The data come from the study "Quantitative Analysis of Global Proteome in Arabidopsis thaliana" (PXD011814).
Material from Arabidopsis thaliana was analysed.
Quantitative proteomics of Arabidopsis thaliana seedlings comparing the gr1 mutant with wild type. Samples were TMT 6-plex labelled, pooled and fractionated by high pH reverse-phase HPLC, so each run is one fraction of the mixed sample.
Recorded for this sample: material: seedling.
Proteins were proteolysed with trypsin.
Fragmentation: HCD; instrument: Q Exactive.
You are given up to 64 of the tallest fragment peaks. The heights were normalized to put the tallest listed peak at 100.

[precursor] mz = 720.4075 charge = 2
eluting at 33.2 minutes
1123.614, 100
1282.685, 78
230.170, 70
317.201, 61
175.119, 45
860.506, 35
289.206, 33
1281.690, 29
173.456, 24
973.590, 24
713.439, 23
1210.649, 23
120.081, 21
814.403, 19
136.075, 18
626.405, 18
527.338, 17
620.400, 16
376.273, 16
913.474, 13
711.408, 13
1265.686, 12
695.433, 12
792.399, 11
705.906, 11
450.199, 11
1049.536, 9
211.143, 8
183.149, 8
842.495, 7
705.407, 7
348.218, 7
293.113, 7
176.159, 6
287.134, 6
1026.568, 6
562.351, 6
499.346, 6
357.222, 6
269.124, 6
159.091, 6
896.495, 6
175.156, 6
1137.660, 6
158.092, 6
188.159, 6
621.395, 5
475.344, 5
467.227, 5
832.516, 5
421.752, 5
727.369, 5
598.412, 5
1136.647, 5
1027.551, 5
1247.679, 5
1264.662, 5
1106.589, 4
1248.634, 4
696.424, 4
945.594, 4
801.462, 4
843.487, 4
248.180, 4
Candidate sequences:
#1 (tmt)-SPLVSFLYER, 99%
Mods: a TMT 6/10/11-plex tag on the N-terminus
Chemical formula: C65[13C]4H107N14[15N]O18
Mass error: -1.3 ppm
Bond coverage: 9 of 9
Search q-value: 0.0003
Protein match: Uncharacterized methyltransferase At2g41040, chloroplastic (At2g41040, Q0WPT7)
Residues: 146-155
Taxon: Arabidopsis thaliana
Stretches of unproven order: none
Ions assigned:
120.081	F immonium
136.075	Y immonium
158.092	y1-NH3
175.119	y1
183.149	internal PL-CO
211.143	internal PL
230.170	cleaved tag
287.134	y2-NH3
289.206	a1
293.113	internal YE
317.201	b1
450.199	y3-NH3
467.227	y3
499.346	a3
527.338	b3
598.412	a4
626.405	b4
695.433	b5-H2O
711.408	parent-H2O++
713.439	b5
727.369	y5
814.403	y6
832.516	a6
842.495	b6-H2O
860.506	b6
913.474	y7
945.594	a7
973.590	b7
1026.568	y8
1106.589	y9-NH3
1123.614	y9
1136.647	b8
1137.660	b8 isotope
1247.679	b9-H2O
1265.686	b9